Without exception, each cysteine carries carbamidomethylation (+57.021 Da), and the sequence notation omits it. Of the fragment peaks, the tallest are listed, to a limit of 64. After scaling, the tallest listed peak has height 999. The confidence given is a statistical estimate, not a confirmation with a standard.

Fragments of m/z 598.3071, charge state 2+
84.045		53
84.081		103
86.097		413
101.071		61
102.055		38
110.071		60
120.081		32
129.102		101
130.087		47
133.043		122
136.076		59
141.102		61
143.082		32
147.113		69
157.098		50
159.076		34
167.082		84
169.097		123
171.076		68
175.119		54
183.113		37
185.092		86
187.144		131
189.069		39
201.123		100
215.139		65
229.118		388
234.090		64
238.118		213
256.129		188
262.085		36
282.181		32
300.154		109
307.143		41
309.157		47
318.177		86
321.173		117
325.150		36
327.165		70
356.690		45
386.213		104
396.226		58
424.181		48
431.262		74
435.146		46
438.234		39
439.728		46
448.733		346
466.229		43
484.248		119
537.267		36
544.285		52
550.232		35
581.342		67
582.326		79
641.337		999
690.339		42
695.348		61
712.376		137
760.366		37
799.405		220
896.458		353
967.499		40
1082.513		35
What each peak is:
175.119	y1
386.213	y3
544.285	y5
641.337	y6
321.173	y6(2+)
712.376	y7
356.690	y7(2+)
799.405	y8
896.458	y9
448.733	y9(2+)
967.499	y10
1082.513	y11
229.118	b2
300.154	b3
484.248	b5
695.348	y7-17
439.728	y9-18(2+)
466.229	b5-18
537.267	b6-18
201.123	a2
141.102	internal AP-28
157.098	internal PS-28
159.076	internal SA
167.082	internal PS-18
169.097	internal AP
185.092	internal PS
238.118	internal APS-18
256.129	internal APS
327.165	internal APSA
86.097	imm(L/I)
Best match: LDAPSAPGTPNR
Confidence: 0.99
Not ruled out: none
PTMs: none
Molecular formula: C50H82N16O18
Monoisotopic mass: 1194.5993 Da
Intensity explained: 70%
Bond coverage: 9 of 11
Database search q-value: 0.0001
Protein: Uncharacterized protein (GL50803_005883, A8BKV3)
Residues: 84-95
Neutral mass: 1194.600 Da
Residues whose order the peaks leave open: G8-T9, P10-N11

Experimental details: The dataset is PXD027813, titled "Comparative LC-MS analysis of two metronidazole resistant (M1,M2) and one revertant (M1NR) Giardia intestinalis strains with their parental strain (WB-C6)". Species sampled: Giardia lamblia ATCC 50803. Recorded for this sample: material: trophozoite cells; medium: TYI-S-33; strain: WB-C6; genotype: parental, metronidazole sensitive. The protein sample was treated with trypsin for digestion. Which instrument and fragmentation? Q Exactive Plus and HCD.